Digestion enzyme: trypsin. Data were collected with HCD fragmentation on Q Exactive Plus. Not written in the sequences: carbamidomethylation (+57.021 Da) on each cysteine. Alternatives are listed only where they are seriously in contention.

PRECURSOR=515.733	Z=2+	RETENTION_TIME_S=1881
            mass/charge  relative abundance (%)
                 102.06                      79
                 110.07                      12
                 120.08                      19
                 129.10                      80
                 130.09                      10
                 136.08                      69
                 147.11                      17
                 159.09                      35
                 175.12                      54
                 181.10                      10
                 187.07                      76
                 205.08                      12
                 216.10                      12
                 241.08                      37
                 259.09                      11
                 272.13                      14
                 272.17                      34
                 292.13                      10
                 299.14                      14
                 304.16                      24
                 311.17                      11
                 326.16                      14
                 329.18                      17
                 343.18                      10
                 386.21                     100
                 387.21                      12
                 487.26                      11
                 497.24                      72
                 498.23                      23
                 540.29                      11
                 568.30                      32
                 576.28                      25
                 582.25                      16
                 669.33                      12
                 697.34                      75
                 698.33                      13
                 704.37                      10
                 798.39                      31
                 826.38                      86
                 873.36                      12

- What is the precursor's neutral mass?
  Using (m/z − 1.00728) × 2, the mass is 1029.451 Da.

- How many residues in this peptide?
  Residues: 9.

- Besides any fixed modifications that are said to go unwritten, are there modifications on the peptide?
  No, none.

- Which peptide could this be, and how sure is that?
  WRGPAEEEG 95%

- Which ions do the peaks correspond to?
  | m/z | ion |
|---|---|
| 205.08 | y2 +EG |
| 343.18 | b2 +WR |
| 568.30 | b5 +GPA |
| 697.34 | b6 +E |
| 826.38 | b7 +E |
| 187.07 | y2-H2O |
| 326.16 | b2-NH3 |
| 798.39 | a7 |
| 102.06 | imm E |
| 159.09 | imm W |